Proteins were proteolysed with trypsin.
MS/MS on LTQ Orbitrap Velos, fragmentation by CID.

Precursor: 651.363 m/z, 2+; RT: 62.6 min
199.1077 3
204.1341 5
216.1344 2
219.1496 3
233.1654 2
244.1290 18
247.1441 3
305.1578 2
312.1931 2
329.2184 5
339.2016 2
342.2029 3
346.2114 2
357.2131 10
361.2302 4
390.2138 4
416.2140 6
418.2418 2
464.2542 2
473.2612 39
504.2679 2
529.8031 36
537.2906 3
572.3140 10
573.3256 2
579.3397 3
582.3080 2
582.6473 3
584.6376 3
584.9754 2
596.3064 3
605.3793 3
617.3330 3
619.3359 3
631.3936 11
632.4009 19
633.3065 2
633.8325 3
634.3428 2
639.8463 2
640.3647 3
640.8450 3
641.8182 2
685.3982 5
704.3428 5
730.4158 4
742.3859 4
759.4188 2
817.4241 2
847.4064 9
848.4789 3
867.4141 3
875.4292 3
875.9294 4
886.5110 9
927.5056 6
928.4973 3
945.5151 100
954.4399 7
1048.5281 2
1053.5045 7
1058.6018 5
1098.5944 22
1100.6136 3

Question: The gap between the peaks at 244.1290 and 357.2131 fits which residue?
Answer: The gap comes to 113.0841. The residue that fits is leucine or isoleucine (L/I), residue mass 113.0841.

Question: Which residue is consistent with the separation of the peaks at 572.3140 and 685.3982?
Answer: The gap comes to 113.0842. The residue that fits is leucine or isoleucine (L/I), residue mass 113.0841.

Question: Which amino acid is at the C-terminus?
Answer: Lysine [K].

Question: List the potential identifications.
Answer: SGVLPYLRPDGK [0.99]

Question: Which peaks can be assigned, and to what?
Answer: 204.1341 is y2+ | 216.1344 is a3+ | 244.1290 is b3+ | 329.2184 is a4+ | 339.2016 is b4-H2O+ | 357.2131 is b4+ | 416.2140 is y4+ | 464.2542 is y8-H2O++ | 473.2612 is y8++ | 529.8031 is y9++ | 572.3140 is y5+ | 579.3397 is y10++ | 617.3330 is b6+ | 685.3982 is y6+ | 730.4158 is b7+ | 742.3859 is int PYLRPD | 886.5110 is b8+ | 927.5056 is y8-H2O+ | 928.4973 is y8-NH3+ | 945.5151 is y8+ | 1058.6018 is y9+ | 1098.5944 is b10+

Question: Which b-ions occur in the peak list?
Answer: b3, b4, b6, b7, b8 and b10.

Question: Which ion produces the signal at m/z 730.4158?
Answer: The signal at m/z 730.4158 is annotated b7+: the first 7 residues (SGVLPYL), charge 1+.

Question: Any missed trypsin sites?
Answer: It has none.

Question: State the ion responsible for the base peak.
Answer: The peak at m/z 945.5151 comes from y8+, that is, the last 8 residues (PYLRPDGK), charge 1+.